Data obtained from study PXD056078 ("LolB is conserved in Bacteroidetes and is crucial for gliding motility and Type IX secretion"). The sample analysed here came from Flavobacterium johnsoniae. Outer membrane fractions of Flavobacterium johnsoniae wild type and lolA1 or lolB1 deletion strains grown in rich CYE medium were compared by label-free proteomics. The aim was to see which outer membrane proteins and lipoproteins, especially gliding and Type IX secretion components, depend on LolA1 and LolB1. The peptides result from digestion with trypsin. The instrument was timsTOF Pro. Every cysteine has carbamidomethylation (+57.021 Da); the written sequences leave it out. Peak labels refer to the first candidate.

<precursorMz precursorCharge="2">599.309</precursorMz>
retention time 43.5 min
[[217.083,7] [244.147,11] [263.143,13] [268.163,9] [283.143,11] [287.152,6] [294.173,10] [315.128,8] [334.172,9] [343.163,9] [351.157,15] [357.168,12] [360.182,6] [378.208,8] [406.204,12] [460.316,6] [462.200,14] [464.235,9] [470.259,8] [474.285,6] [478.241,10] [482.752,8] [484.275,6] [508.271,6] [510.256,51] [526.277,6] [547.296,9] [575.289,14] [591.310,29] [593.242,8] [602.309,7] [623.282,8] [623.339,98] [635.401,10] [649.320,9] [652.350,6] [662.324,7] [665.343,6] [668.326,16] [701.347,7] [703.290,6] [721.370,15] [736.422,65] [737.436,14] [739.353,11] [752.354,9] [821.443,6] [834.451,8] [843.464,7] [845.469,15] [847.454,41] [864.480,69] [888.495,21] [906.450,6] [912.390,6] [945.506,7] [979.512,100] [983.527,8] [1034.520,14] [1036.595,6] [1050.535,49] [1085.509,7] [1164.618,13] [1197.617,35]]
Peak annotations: 510.256 [y4], 623.339 [y5], 736.422 [y6], 864.480 [y7], 979.512 [y8], 1050.535 [y9], 462.200 [b4], 575.289 [b5], 406.204 [y3-NH3], 847.454 [y7-NH3], 1197.617 [precursor], 217.083 [SE internal], 315.128 [ADQ internal], 470.259 [DQIL internal]
Rank 1: FADQILSEFK
Probability: 99%
PTMs: none; Explained intensity: 54%; Bond coverage: 6 of 9; Protein match: ApeA N-terminal domain-containing protein (Fjoh_3533, A5FE29); Protein's organism: Flavobacterium johnsoniae; Order not shown by the fragments: S7-K10